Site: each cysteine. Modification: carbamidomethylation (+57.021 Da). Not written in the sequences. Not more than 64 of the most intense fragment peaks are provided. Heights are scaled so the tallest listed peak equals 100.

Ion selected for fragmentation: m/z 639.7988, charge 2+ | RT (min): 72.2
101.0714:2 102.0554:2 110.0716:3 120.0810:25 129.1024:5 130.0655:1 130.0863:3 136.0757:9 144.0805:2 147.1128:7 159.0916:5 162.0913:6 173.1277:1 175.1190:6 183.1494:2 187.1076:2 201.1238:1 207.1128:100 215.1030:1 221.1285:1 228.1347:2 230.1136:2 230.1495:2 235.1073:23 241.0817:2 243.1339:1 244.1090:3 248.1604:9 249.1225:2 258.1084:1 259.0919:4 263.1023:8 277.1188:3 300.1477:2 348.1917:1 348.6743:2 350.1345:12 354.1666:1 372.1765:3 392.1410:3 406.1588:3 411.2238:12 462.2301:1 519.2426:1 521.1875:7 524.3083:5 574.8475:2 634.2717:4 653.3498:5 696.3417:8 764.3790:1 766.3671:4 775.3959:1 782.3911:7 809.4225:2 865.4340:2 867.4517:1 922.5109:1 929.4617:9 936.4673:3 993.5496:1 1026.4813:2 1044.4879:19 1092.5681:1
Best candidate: SFDFEELYTK (99%)
Modified residues: none
Molecular formula: C60H83N11O20
Theoretical neutral mass: 1277.5816 Da
Mass error: +1.1 ppm
Share of listed intensity explained: 78%
Cleavages seen: 8 of 9
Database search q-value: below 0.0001
Observed mass: 1277.583 Da
Annotated peaks: y1 147.1128, y2 248.1604, y3 411.2238, y4 524.3083, y5 653.3498, y6 782.3911, y7 929.4617, y8 1044.4879, b2 235.1073, b3 350.1345, y1-18 129.1024, y1-17 130.0863, y2-18 230.1495, y6-18 764.3790, y8-18 1026.4813, a2 207.1128, internal-EE-18 241.0817, internal-EL 243.1339, internal-FE-28 249.1225, internal-EE 259.0919, internal-FD 263.1023, internal-FE 277.1188, internal-EEL-18 354.1666, internal-EEL 372.1765, internal-FEE 406.1588, internal-FEEL 519.2426, internal-DFEE 521.1875, E immonium 102.0554, F immonium 120.0810, Y immonium 136.0757
Probably mixed in: WGVAVACAFAAR/2 at m/z 639.83, with y1 175.1190, b2 244.1090, y7 766.3671, y8 865.4340, y9 936.4673, y11 1092.5681

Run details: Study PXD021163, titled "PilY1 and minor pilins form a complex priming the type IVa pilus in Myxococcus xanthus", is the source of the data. Sample from Myxococcus xanthus DK 1622. Conditions of this sample: strain: DK1622 derivative. Enzyme: trypsin. Instrument: Q Exactive.